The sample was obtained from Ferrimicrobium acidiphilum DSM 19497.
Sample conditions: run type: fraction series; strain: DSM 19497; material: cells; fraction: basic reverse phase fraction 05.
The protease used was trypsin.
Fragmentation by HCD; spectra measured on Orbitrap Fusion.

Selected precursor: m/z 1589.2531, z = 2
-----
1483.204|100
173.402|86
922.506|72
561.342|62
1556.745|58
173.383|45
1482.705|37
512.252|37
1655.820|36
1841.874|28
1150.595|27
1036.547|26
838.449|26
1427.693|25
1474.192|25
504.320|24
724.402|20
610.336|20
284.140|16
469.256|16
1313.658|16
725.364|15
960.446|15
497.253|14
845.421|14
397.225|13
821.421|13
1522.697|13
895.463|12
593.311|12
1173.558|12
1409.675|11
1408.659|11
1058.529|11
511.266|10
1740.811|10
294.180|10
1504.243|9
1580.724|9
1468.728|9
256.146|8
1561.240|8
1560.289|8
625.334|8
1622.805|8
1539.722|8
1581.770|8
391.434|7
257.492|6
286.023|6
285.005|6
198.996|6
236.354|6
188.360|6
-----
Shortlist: unknown
Measured neutral mass: 3176.492 Da